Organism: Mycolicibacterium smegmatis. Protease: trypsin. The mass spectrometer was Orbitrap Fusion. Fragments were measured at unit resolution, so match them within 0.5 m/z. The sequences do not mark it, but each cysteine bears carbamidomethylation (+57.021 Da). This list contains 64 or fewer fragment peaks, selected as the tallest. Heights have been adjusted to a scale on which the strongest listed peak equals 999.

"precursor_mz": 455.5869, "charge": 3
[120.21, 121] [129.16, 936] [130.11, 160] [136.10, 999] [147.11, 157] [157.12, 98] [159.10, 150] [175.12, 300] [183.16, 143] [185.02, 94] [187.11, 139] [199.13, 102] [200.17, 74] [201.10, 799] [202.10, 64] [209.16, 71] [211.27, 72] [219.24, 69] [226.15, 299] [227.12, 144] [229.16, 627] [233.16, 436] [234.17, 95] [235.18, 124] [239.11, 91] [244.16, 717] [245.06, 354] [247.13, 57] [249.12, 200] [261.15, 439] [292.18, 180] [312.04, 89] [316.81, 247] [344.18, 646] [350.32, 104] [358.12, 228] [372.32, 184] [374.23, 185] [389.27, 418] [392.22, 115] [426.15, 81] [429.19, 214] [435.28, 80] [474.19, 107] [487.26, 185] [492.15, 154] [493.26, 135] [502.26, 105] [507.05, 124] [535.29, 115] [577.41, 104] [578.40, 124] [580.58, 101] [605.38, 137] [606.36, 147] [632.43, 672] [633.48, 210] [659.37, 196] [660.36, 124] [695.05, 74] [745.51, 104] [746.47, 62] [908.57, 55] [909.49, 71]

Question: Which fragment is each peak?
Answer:
- y1 +K, 147.11
- y2 +P, 244.16
- y3 +K, 372.32
- y4 +Y, 535.29
- y5 +P, 632.43
- y5++, 316.81
- y6 +L, 745.51
- y7 +Y, 908.57
- b2 +VE, 229.16
- b3 +D, 344.18
- y1-H2O, 129.16
- y2-H2O, 226.15
- b2-H2O, 211.27
- a2, 201.10
- imm. Y, 136.10
- y6 isotope, 746.47

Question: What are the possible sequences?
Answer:
1. VEDIYLPYKPK (almost certain)

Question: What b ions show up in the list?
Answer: b2 and b3.

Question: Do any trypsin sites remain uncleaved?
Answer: No missed cleavages.

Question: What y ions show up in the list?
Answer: y1, y2, y3, y4, y5, y6 and y7.

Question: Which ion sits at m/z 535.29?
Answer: The peak at m/z 535.29 is assigned to y4, which represents the last 4 residues (YKPK), charge 1+.